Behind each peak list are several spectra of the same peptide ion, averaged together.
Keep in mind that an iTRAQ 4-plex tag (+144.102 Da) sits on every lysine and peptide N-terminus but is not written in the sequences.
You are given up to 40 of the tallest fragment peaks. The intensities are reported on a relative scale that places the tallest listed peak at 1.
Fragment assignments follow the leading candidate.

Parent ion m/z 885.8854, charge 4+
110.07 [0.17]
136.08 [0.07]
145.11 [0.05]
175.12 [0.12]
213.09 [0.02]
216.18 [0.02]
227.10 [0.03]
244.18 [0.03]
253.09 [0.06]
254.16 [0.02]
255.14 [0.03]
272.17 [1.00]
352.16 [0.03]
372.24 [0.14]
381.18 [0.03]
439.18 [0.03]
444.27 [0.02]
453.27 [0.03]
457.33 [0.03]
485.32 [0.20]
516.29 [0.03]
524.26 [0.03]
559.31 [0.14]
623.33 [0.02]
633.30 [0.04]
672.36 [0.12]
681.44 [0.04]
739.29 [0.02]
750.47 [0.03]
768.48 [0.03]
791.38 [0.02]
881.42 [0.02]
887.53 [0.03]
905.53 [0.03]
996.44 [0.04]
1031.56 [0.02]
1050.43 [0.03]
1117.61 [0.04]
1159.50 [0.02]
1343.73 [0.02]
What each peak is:
| m/z | ion |
|---|---|
| 110.07 | immonium H |
| 136.08 | immonium Y |
| 145.11 | tag ion |
| 175.12 | y1 |
| 213.09 | internal PD |
| 216.18 | a1 |
| 227.10 | internal PE |
| 244.18 | b1 |
| 253.09 | internal HD |
| 254.16 | y2-18 |
| 255.14 | y2-17 |
| 272.17 | y2 |
| 352.16 | internal VHD |
| 372.24 | b2 |
| 439.18 | internal PDPE |
| 444.27 | b7-18(2+) |
| 453.27 | b7(2+) |
| 457.33 | a3 |
| 485.32 | b3 |
| 524.26 | y4 |
| 559.31 | b9(2+) |
| 623.33 | y5 |
| 633.30 | internal PVSHPD |
| 672.36 | b11(2+) |
| 681.44 | b5 |
| 750.47 | b6-18 |
| 768.48 | b6 |
| 881.42 | y7 |
| 887.53 | b7-18 |
| 905.53 | b7 |
| 996.44 | y8 |
| 1050.43 | y18-98(2+) |
| 1117.61 | b9 |
| 1159.50 | y9 |
Plausible peptides:
1. VQIPVSHPDPEPVS[+79.9663]DNEDDSYDEEVHDPR (confidence 0.55)
2. VQIPVSHPDPEPVSDNEDDS[+79.9663]YDEEVHDPR (confidence 0.40)
The doubt is over which residue is modified.
Protein: Tight junction protein 1 (Tjp1, P39447) | Protein positions: 112-140

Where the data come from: Organism of origin: Mus musculus. The experiment used HCD for fragmentation.